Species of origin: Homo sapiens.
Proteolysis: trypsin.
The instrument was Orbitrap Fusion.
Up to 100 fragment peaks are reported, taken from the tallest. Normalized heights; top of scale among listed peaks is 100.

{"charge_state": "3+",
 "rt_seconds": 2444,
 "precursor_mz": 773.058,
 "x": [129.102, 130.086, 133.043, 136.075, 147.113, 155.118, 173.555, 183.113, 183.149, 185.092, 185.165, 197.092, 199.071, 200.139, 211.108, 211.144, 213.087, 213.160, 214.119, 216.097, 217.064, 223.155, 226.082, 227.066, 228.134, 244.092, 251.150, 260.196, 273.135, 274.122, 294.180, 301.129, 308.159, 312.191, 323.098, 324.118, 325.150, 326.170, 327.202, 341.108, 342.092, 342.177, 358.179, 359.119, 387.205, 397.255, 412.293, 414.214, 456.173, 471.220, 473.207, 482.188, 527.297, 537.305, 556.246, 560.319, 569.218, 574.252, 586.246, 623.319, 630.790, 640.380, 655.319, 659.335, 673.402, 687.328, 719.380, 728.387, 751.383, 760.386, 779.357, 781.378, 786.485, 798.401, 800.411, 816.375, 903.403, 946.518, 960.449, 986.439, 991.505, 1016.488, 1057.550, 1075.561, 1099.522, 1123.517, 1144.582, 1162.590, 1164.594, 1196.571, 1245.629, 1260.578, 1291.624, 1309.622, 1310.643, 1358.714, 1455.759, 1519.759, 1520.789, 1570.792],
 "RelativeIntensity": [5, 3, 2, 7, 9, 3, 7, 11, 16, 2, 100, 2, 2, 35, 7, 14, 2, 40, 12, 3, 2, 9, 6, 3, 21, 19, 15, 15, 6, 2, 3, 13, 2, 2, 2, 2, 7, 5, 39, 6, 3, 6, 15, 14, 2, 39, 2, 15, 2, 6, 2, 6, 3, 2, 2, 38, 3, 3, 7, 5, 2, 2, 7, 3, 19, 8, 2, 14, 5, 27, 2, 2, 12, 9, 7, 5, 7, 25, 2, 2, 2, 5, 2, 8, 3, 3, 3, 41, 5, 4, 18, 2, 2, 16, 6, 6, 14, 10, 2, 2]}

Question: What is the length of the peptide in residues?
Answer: Residue count: 19.

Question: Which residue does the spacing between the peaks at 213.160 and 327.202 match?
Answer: The two peaks differ by 114.042; this matches asparagine (N), residue mass 114.043.

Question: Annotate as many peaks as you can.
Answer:
147.113  y1 +K
260.196  y2 +I
397.255  y3 +H
560.319  y4 +Y
673.402  y5 +L
786.485  y6 +L
946.518  y7 +C[Carbamidomethyl]
1075.561  y8 +E
1162.590  y9 +S
1309.622  y10 +M[Oxidation]
655.319  y10 2+
1519.759  y12 +PL
760.386  y12 2+
213.160  b2 +LV
327.202  b3 +N
798.401  b7
129.102  y1-H2O
130.086  y1-NH3
1057.550  y8-H2O
1144.582  y9-H2O
1245.629  y10-CH4SO
1291.624  y10-H2O
623.319  y10-CH4SO 2+
1358.714  y11-CH4SO
1455.759  y12-CH4SO
728.387  y12-CH4SO 2+
751.383  y12-H2O 2+
1570.792  y13-CH4SO
537.305  b5-NH3
781.378  b7-NH3
991.505  b9-NH3
185.165  a2
183.149  internal PL-CO
185.092  internal DP-CO
200.139  internal NL-CO
211.144  internal PL
213.087  internal DP
214.119  internal VN
216.097  internal NE-CO
223.155  internal HI-CO
226.082  internal NE-H2O
228.134  internal NL
244.092  internal NE
251.150  internal HI
273.135  internal YH-CO
274.122  internal C[Carbamidomethyl]L
301.129  internal YH
326.170  internal DPL
341.108  internal NED-H2O
342.177  internal NLN
358.179  internal PLM[Oxidation]
359.119  internal NED
387.205  internal C[Carbamidomethyl]LL
414.214  internal LYH
456.173  internal NEDP
471.220  internal NLNE
473.207  internal DPLM[Oxidation]
527.297  internal LLYH
574.252  internal PLM[Oxidation]SE
133.043  imm. C(cam)
136.075  imm. Y

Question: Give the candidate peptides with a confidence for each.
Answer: LVNLNEDPLM[Oxidation]SEC[Carbamidomethyl]LLYHIK
Assignment confidence: 0.99
Next best: none

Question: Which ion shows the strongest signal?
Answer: The ion at m/z 185.165 is a2, corresponding to the first 2 residues (LV), charge 1+, minus CO.

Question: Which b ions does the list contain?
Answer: b2, b3 and b7.